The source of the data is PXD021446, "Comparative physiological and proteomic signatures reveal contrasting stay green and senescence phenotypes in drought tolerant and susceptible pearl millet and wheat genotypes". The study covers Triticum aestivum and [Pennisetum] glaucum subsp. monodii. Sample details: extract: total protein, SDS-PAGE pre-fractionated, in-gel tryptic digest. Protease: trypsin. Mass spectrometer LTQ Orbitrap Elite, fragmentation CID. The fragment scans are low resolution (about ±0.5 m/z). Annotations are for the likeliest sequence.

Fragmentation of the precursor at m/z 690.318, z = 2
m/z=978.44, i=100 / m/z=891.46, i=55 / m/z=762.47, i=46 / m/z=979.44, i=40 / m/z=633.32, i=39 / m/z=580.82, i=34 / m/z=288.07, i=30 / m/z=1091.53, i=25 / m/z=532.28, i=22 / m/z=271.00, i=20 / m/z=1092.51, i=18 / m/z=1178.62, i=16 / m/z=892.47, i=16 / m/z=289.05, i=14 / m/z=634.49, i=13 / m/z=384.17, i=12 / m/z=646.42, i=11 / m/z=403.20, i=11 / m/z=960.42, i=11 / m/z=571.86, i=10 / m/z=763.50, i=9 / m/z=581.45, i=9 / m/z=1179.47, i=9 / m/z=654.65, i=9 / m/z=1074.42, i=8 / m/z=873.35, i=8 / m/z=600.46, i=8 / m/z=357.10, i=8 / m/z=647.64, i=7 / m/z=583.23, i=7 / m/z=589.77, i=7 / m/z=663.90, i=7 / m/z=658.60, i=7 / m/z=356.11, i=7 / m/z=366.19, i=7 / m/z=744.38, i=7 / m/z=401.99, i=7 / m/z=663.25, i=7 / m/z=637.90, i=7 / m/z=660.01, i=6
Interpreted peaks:
* 288.07 = y(2)
* 403.20 = y(3)
* 532.28 = y(4)
* 633.32 = y(5)
* 762.47 = y(6)
* 891.46 = y(7)
* 978.44 = y(8)
* 1091.53 = y(9)
* 1178.62 = y(10)
* 589.77 = y(10)(2+)
* 744.38 = y(6)-H2O
* 873.35 = y(7)-H2O
* 580.82 = y(10)-H2O(2+)
* 637.90 = y(11)-H2O(2+)
* 384.17 = b(4)-H2O
* 1074.42 = b(10)-H2O
* 960.42 = b(9)-NH3 or y(8)-H2O
* 634.49 = y(5) iso1
* 763.50 = y(6) iso1
* 892.47 = y(7) iso1
* 979.44 = y(8) iso1
* 1179.47 = y(10) iso1
Best hit: SNSLSEETEDLR 0.99
PTMs: none | Residues the ladder does not order: S1-N2, L11-R12